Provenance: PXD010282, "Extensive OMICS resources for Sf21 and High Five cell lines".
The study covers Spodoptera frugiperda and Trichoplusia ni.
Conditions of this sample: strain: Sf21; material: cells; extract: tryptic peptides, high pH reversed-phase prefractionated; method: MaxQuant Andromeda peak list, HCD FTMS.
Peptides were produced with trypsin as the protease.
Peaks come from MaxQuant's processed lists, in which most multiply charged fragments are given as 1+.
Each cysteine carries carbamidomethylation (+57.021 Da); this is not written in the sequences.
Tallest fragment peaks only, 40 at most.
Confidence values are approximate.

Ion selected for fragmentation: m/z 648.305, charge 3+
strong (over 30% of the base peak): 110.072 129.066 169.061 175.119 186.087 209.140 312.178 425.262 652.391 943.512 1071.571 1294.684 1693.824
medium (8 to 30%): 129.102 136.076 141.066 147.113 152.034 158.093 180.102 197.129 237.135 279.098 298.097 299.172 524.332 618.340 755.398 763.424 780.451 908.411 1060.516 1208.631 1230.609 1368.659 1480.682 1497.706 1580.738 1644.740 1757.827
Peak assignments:
y1 175.119
y2 312.178
y3 425.262
y4 524.332
y5 652.391
y6 780.451
y7 943.512
y8 1071.571
y9 1208.631
y10 1368.659
y11 1497.706
y12 1644.740
y13 1757.827
b2 186.087
b3 299.172
y6-17 763.424
y11-17 1480.682
y12-64 1580.738
y13-64 1693.824
b2-17 169.061
a2 158.093
int. CH 298.097
Imm-H 110.072
Imm-Y 136.076
First choice: GQLM[Oxidation]ECHQYQQVLHR
Est. probability: 0.99
PTMs: oxidation on M4
Formula: C81H127N27O25S2
Matched intensity: 70%
Backbone bonds with an ion: 13 of 14
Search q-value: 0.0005
Observed mass: 1941.893 Da
Residues whose order the peaks leave open: G1-Q2